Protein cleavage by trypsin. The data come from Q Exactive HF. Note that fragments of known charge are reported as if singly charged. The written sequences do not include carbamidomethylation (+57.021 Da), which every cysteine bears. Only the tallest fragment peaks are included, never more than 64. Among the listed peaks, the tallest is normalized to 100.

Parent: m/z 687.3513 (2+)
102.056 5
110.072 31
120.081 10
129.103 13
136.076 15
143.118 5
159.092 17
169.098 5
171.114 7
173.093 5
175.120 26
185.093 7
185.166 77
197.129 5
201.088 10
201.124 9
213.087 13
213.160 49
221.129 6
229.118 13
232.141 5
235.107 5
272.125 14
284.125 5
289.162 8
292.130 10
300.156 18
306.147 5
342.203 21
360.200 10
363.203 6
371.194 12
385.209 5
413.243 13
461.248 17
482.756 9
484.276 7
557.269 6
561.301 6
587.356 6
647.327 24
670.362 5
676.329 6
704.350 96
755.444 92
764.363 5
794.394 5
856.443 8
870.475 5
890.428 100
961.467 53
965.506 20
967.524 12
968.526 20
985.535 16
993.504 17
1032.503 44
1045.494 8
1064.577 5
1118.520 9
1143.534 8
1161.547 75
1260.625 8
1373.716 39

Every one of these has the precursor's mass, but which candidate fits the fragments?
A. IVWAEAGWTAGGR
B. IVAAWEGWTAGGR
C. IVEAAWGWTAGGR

Select C (IVEAAWGWTAGGR).

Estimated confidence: 99%
Labelled peaks: y8 (890.428), y7 (704.350), a2 (185.166), y11 (1161.547), y9 (961.467), b2 (213.160), y10 (1032.503), y1 (175.120), y6 (647.327), b3 (342.203), internal VEA (300.156), y5 (461.248), imm W (159.092), internal EAA (272.125), b4 (413.243), internal VE (229.118), internal VEAA (371.194), y4 (360.200), internal EA (201.088), internal VE-CO (201.124), y11-H2O (1143.534), y3 (289.162), y12 (1260.625), b5 (484.276), internal TA (173.093), imm E (102.056), b6 (670.362), y2 (232.141)